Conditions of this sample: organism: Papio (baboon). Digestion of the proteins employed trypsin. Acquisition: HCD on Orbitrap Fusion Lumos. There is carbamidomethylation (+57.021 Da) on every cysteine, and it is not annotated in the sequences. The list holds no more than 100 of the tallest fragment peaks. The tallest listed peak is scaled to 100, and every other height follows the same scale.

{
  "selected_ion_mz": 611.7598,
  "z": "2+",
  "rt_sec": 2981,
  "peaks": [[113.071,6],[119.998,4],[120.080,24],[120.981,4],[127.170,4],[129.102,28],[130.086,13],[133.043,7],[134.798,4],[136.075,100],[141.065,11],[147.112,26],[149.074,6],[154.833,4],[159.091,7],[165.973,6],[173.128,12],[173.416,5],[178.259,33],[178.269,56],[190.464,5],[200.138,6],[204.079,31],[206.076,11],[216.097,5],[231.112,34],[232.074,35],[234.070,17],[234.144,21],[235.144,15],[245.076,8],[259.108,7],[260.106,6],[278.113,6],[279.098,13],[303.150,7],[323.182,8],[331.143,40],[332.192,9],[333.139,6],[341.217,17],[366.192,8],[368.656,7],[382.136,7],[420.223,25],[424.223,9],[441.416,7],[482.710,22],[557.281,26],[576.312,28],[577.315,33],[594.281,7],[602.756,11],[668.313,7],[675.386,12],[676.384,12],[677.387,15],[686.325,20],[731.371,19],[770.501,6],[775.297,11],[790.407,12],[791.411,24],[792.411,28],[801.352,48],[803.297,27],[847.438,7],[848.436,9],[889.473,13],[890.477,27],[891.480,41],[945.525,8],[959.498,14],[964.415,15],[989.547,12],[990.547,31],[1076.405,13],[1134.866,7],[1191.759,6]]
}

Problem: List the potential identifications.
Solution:
* [-17.0265]-QFYDEHWSK (confidence 0.99)

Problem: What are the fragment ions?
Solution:
136.075  imm(Y)
801.352  y6
231.112  a2
129.102  y1-H2O
803.297  b6
147.112  y1
557.281  y4
420.223  y3
120.080  imm(F)
482.710  y7 2+
234.144  y2
686.325  y5
964.415  y7
130.086  y1-NH3
1076.405  b8
602.756  precursor-H2O 2+
775.297  a6
259.108  b2
382.136  internal-DEH
159.091  imm(W)
668.313  y5-H2O
Further peaks fit a co-eluting peptide: CAVVDVPFGGAK/2 at m/z 610.31, with b2 232.074, b3 331.143, y4 332.192, y6 576.312, y8 790.407, y9 889.473